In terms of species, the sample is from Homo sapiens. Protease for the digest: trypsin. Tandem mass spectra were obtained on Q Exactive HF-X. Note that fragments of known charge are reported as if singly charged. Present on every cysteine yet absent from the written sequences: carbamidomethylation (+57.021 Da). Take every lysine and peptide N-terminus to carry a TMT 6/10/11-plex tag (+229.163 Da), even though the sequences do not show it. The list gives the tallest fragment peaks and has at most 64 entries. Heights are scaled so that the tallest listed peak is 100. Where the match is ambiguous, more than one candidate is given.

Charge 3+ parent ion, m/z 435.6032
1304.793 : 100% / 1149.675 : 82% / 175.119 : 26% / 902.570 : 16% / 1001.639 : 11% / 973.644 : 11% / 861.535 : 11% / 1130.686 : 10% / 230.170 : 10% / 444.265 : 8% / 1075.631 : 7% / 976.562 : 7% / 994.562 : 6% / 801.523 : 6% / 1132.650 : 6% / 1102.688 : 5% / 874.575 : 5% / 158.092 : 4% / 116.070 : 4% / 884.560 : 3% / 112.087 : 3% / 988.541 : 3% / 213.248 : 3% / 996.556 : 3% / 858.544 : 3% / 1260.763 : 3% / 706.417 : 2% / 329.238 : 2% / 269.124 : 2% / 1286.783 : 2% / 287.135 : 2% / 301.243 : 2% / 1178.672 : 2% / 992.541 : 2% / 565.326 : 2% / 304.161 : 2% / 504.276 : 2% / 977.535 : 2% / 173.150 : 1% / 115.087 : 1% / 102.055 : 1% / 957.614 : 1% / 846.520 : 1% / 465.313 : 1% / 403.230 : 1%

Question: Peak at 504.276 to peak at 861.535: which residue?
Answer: Gap of 357.259 observed, consistent with residue mass 357.258 for lysine (K) with a TMT 6/10/11-plex tag.

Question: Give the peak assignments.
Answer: 175.119 y1 | 304.161 y2 | 403.230 y3 | 504.276 y4 | 861.535 y5 | 976.562 y6 | 329.238 b1 | 444.265 b2 | 801.523 b3 | 902.570 b4 | 1001.639 b5 | 1130.686 b6 | 158.092 y1-NH3 | 287.135 y2-NH3 | 884.560 b4-H2O | 301.243 a1 | 874.575 a4 | 973.644 a5 | 1102.688 a6 | 1304.793 prec | 102.055 imm E | 112.087 imm R-NH3 | 230.170 whole tag

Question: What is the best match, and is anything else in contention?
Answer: VDKTVER (confident)

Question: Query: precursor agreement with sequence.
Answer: The computed m/z is 435.6028; the error is therefore +0.9 ppm.